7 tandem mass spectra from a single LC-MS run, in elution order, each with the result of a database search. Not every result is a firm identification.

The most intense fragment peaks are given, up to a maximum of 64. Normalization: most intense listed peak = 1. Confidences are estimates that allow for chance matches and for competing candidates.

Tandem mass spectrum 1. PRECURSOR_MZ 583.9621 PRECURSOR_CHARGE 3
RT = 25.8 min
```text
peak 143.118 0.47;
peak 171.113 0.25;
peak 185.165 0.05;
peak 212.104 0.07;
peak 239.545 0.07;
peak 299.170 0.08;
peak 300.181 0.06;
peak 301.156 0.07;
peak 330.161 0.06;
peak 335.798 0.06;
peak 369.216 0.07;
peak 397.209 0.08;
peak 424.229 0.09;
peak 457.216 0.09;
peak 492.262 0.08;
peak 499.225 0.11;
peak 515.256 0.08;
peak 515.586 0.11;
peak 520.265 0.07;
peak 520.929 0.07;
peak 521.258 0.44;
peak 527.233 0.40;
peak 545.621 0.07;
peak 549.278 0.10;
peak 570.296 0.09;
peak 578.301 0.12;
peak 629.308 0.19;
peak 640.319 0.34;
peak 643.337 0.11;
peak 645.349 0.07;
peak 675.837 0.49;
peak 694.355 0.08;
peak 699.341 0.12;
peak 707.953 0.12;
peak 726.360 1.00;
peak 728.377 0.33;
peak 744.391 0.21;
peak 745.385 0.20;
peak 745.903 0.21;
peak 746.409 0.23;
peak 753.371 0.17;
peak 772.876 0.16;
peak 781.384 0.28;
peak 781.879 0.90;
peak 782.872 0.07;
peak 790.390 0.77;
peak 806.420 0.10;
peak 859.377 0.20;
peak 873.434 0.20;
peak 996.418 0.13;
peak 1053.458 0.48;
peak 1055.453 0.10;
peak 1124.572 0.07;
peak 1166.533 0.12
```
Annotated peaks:
457.216: y4
570.296: y5 +L
699.341: y6 +E
859.377: y7 +C[+57.0215]
996.418: y8 +H
1053.458: y9 +G
527.233: y9 2+
1166.533: y10 +I
640.319: y11 2+ +L
675.837: y12 2+ +A
726.360: y13 2+ +T
790.390: y14 2+ +Q
171.113: b2 +AV
299.170: b3 +Q
781.384: y14-H2O 2+
781.879: y14-NH3 2+
143.118: a2
Leading candidate: AVQTALIGHC[+57.0215]ELQGN[-17.0265]R (0.50) or AVQTALIGHC[+57.0215]ELQ[-17.0265]GNR (0.20) or something else (0.30)

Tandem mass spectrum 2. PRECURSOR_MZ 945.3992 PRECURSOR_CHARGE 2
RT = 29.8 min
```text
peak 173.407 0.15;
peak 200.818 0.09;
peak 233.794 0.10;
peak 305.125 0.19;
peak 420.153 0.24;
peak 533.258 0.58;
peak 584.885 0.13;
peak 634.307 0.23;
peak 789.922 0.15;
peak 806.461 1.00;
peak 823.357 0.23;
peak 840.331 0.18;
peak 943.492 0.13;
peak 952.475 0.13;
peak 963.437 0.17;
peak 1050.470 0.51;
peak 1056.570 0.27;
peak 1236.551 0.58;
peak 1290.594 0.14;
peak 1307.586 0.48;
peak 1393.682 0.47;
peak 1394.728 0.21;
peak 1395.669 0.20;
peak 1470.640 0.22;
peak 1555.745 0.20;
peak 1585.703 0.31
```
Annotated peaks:
533.258: y5
634.307: y6 +T
963.437: y9 +NSQ
1050.470: y10 +S
1236.551: y11 +W
1307.586: y12 +A
1470.640: y13 +Y
305.125: b2 +NW[+3.9949]
420.153: b3 +D
840.331: b6 +YAW
Leading candidate: NW[+3.9949]DYAWSNSQTPSDSK (0.90)
Bond coverage: 8 of 15
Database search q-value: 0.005
Protein match: Putative ABC transporter-binding protein (FEAC_27220, A0A0D8FQH5)
Taxon: Ferrimicrobium acidiphilum
Residues whose order the peaks leave open: N1-W2, N8-Q10, P12-K16

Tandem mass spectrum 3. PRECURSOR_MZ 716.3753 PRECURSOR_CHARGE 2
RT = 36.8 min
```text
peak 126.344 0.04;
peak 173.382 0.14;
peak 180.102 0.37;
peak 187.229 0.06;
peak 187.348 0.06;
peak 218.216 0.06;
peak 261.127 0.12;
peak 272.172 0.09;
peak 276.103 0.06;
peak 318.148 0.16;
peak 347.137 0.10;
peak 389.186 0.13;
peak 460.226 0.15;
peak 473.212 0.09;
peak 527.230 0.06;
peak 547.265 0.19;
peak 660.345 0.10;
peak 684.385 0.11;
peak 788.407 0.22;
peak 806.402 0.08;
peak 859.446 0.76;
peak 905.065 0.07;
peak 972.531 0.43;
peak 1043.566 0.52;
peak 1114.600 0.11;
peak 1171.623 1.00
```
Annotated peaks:
272.172: y2 +PR
547.265: y4 +GW[+31.9898]
660.345: y5 +L
788.407: y6 +Q
859.446: y7 +A
972.531: y8 +I
1043.566: y9 +A
1114.600: y10 +A
1171.623: y11 +G
261.127: b2 +IM[+15.9949]
318.148: b3 +G
389.186: b4 +A
460.226: b5 +A
473.212: y3-NH3
276.103: int. M[+15.9949]GA
347.137: int. M[+15.9949]GAA
Leading candidate: IM[+15.9949]GAAIAQLGW[+31.9898]PR (0.90)
Bond coverage: 9 of 12
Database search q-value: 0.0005
Protein match: L-glyceraldehyde 3-phosphate reductase (gpr1, A0A0D8FWV0)
Taxon: Ferrimicrobium acidiphilum
Residues whose order the peaks leave open: I1-M2, G10-W11, P12-R13

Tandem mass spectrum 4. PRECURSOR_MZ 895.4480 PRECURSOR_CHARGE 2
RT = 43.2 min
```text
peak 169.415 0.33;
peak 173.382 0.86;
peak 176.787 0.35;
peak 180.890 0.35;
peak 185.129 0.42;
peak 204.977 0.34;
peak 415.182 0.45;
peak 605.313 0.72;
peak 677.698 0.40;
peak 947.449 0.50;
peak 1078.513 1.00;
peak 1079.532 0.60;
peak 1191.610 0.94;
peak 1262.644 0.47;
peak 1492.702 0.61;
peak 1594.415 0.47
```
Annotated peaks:
605.313: y5
947.449: y8 +NEV
1078.513: y9 +M
1191.610: y10 +L
1262.644: y11 +A
1492.702: y13 +DD
185.129: b2 +LA
415.182: int. AIDD
Leading candidate: LAIDDALMNEVSEIQ[+0.9840]K (0.85) or something else (0.15)
Bond coverage: 7 of 15
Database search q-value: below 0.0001
Protein match: Signal recognition particle protein (ffh, A0A0D8FVN2)
Taxon: Ferrimicrobium acidiphilum
Residues whose order the peaks leave open: L1-A2, N9-V11, S12-K16

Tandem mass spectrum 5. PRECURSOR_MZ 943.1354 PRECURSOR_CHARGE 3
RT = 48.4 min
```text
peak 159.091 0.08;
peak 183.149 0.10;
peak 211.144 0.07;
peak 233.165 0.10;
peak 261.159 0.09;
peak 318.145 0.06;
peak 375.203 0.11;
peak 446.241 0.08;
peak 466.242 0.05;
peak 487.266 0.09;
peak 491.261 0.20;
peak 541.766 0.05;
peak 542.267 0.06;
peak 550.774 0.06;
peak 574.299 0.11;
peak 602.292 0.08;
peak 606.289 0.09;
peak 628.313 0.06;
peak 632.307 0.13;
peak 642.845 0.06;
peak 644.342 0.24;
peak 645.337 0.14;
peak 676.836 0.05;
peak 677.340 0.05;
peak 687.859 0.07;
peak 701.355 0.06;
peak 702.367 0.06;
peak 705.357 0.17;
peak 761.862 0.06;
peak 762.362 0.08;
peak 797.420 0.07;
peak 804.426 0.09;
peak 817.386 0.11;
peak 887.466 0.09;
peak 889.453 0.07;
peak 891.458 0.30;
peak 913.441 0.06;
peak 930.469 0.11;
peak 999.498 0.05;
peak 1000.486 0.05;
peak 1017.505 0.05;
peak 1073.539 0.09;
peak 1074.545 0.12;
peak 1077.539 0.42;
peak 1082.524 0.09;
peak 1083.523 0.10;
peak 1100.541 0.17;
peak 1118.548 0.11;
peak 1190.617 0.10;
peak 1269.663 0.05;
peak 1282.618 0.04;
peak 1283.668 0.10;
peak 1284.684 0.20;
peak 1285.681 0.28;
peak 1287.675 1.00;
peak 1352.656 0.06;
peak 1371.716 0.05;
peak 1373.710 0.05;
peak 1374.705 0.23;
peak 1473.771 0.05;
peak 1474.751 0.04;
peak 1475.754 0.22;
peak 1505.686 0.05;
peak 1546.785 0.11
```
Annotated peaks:
491.261: y4
606.289: y5 +D
705.357: y6 +V
804.426: y7 +V
891.458: y8 +S
1077.539: y9 +W
1190.617: y10 +I
1287.675: y11 +P
644.342: y11 2+
1374.705: y12 +S
687.859: y12 2+
1475.754: y13 +T
1546.785: y14 +A
261.159: b2 +FL
375.203: b3 +N
446.241: b4 +A
574.299: b5 +Q
645.337: b6 +A
817.386: b8 +GD
930.469: b9 +L
1017.505: b10 +S
1118.548: b11 +T
1352.656: b13 +YA
1269.663: y11-H2O
1083.523: y20-NH3 2+
628.313: b6-NH3
913.441: b9-NH3
999.498: b10-H2O
1100.541: b11-H2O
233.165: a2
183.149: int. PI-CO
211.144: int. PI
159.091: Imm-W
Leading candidate: FLNAQAGDLSTYATSPIWSVVDGPW[+3.9949]K (0.85) or something else (0.15)
Bond coverage: 20 of 25
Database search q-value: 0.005
Protein match: Periplasmic oligopeptide-binding protein (oppA, A0A0D8FXN5)
Taxon: Ferrimicrobium acidiphilum
Residues whose order the peaks leave open: F1-L2, G7-D8, G23-K26

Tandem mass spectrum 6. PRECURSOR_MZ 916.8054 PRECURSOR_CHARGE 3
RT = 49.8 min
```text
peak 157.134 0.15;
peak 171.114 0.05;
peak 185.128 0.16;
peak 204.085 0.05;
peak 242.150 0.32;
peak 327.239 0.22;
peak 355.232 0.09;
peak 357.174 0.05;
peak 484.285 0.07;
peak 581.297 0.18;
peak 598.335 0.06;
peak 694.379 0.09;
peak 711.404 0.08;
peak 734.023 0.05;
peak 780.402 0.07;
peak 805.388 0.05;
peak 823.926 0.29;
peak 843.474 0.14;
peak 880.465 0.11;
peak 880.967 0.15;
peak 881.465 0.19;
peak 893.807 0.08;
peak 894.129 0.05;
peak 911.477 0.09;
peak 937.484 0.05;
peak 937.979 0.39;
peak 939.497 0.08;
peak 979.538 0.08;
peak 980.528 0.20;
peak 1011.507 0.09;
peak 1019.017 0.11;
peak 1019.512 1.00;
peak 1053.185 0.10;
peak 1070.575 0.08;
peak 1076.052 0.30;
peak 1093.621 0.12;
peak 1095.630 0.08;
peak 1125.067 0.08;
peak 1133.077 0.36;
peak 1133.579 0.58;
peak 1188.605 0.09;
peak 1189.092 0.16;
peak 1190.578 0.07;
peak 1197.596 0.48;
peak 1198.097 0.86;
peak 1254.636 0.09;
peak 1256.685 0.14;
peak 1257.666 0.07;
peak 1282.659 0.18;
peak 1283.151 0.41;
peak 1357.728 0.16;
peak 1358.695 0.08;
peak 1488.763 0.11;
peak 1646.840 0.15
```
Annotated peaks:
843.474: y7
980.528: y8 +H
1093.621: y9 +L
1256.685: y10 +Y
1357.728: y11 +T
1488.763: y12 +M
780.402: y13 2+ +A
1646.840: y14 +S
823.926: y14 2+
880.465: y15 2+ +I
937.979: y16 2+ +D
1019.512: y17 2+ +Y
1076.052: y18 2+ +L
1133.077: y19 2+ +N
1197.596: y20 2+ +E
1282.659: y22 2+ +GI
185.128: b2 +AL
242.150: b3 +G
355.232: b4 +I
484.285: b5 +E
711.404: b7 +NL
1188.605: y20-H2O 2+
1189.092: y20-NH3 2+
581.297: b6-NH3
694.379: b7-NH3
157.134: a2
327.239: a4
171.114: int. LG
880.967: y15 2+ isotope
881.465: y15 2+ 2nd isotope
1133.579: y19 2+ isotope
1198.097: y20 2+ isotope
1283.151: y22 2+ isotope
Leading candidate: ALGIENLYDISAMTYLHQ[+0.9840]LNQALR (0.40) or ALGIENLYDISAMTYLHQLNQ[+0.9840]ALR (0.35) or ALGIENLYDISAMTYLHQLN[+0.9840]QALR (0.20)
Protein match: Protein translocase subunit SecA (secA, A0A0D8FVV7)
Taxon: Ferrimicrobium acidiphilum

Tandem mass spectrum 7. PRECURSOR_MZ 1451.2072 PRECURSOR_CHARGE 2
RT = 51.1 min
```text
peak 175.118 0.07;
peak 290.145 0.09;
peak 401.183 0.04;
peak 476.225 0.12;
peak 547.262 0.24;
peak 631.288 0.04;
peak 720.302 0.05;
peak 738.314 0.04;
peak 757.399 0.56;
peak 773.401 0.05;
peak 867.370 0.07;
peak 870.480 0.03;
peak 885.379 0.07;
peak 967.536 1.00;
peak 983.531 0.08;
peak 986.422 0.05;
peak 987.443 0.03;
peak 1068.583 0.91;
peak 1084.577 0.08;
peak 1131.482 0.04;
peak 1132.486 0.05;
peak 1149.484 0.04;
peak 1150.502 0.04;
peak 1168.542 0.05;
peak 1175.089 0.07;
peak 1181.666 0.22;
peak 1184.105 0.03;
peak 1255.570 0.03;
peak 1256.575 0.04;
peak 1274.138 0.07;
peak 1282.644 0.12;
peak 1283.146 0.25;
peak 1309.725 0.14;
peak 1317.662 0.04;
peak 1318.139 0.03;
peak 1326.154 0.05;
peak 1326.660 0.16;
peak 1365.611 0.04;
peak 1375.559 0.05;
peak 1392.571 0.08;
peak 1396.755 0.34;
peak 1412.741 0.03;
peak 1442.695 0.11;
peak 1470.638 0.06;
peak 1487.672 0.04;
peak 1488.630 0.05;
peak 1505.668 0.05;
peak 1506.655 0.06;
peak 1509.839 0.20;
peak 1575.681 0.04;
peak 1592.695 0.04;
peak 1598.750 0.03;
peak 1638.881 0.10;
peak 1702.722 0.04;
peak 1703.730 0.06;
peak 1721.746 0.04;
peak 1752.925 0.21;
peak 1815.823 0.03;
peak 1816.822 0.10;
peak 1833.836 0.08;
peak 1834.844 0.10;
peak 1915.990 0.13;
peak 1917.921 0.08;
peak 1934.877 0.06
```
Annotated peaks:
175.118: y1 +R
290.145: y2 +D
476.225: y3 +W
547.262: y4 +A
757.399: y6 +PI
870.480: y7 +L
967.536: y8 +P
1068.583: y9 +T
1181.666: y10 +I
1309.725: y11 +Q
1396.755: y12 +S
1509.839: y13 +L
1638.881: y14 +E
1752.925: y15 +N
1915.990: y16 +Y
1282.644: y21 2+
1326.154: y22 2+ +S
738.314: b6
885.379: b7 +F
986.422: b8 +T
1149.484: b9 +Y
1392.571: b11 +NE
1505.668: b12 +L
1592.695: b13 +S
1833.836: b15 +QI
1934.877: b16 +T
1175.089: y19-NH3 2+
1274.138: y21-NH3 2+
720.302: b6-H2O
867.370: b7-H2O
1131.482: b9-H2O
1488.630: b12-NH3
1702.722: b14-H2O
1703.730: b14-NH3
1815.823: b15-H2O
1442.695: parent-NH3 2+
401.183: int. PTW[+15.9949]
1132.486: b9-H2O isotope
1283.146: y21 2+ isotope
1834.844: b15 isotope
Leading candidate: SYSPTW[+15.9949]FTYNELSQITPLPIAWDR (0.60) or SYSP[+15.9949]TWFTYNELSQITPLPIAWDR (0.10) or something else (0.30)

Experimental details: Organism(s): Ferrimicrobium acidiphilum DSM 19497. Protease for the digest: trypsin. Fragmentation: HCD; instrument: Orbitrap Fusion.